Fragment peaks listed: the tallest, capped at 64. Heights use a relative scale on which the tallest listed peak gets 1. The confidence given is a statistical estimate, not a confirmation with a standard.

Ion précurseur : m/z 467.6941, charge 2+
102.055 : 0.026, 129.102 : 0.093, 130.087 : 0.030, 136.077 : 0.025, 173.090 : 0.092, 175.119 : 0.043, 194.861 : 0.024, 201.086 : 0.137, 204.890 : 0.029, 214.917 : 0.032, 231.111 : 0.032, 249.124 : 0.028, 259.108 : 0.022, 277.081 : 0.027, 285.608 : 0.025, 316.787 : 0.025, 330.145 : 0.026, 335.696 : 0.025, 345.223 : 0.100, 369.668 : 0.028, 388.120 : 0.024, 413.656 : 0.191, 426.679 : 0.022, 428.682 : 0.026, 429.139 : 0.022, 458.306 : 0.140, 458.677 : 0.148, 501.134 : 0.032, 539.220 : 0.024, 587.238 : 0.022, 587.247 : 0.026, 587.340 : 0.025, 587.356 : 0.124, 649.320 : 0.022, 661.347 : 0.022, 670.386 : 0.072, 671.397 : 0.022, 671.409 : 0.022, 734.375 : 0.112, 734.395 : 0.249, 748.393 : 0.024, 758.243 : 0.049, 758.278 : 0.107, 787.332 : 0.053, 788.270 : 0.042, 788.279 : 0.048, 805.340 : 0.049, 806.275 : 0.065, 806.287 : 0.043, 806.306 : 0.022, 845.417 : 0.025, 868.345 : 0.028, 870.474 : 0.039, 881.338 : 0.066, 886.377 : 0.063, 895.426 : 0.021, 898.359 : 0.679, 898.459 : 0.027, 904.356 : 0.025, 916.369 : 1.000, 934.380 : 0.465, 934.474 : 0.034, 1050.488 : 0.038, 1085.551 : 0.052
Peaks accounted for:
y1-H2O 129.102
y7-H2O 787.332
y7 805.340
b7 788.279
b4 501.134
y1-NH3 130.087
a2 249.124
y5 587.247
a1 102.055
b3-H2O 330.145
y5-NH3^2+ 285.608
b2-H2O 259.108
Suggested sequence: EFADSISK, carrying a potassium ion in place of a proton (+37.956 Da) at an undetermined site [40%]; or other [60%]
Precursor neutral mass: 933.374 Da

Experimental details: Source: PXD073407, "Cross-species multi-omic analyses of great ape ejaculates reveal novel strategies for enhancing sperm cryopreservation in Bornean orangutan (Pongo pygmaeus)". Organisms in this study: Pan troglodytes and Pongo pygmaeus. Sample details: material: sperm cells. Enzymatic digestion was performed using trypsin. Data were collected on Orbitrap Fusion.